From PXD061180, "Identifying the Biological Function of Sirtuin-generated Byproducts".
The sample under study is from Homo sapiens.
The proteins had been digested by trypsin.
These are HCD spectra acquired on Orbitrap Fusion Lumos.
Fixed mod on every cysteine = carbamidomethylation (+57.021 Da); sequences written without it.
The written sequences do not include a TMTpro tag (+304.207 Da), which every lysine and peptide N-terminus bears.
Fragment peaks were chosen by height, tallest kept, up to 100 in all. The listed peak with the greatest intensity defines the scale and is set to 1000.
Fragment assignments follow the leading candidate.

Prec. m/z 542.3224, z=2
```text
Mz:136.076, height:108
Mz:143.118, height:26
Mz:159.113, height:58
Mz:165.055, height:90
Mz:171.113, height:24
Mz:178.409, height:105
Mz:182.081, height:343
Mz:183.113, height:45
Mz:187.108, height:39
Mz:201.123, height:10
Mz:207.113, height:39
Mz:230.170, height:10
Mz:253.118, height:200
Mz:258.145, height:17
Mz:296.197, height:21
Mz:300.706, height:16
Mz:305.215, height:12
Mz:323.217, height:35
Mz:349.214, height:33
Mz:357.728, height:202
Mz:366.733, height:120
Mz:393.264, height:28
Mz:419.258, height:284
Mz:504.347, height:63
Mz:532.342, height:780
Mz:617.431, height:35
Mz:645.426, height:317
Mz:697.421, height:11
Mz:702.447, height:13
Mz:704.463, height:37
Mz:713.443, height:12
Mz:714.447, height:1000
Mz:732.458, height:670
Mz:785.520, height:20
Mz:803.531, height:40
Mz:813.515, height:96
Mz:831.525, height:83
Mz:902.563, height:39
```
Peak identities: {"y(1) +Y": 182.08, "y(2) +A": 253.12, "b(1) +N": 419.26, "b(2) +L": 532.34, "b(3) +L": 645.43, "b(4) +S": 732.46, "b(5) +V": 831.53, "b(6) +A": 902.56, "b(4)-H2O": 714.45, "b(5)-H2O": 813.52, "a(2)": 504.35, "a(3)": 617.43, "a(4)": 704.46, "a(5)": 803.53, "int VA-CO": 143.12, "int SV-CO": 159.11, "int VA": 171.11, "int LS-H2O": 183.11, "int SV": 187.11, "int LS": 201.12, "int SVA": 258.15, "imm. Y": 136.08, "whole tag": 305.22}
Assignment: NLLSVAY - 99%
Modified residues: only the fixed ones; Elemental formula: C44[13C]7H83N9[15N]2O14; Calculated mass: 1082.6297 Da; Mass error: +0.5 ppm; Explained intensity: 85%; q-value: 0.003; Measured neutral mass: 1082.630 Da; Cleavage: one end was not made by the enzyme; Residues whose order the peaks leave open: none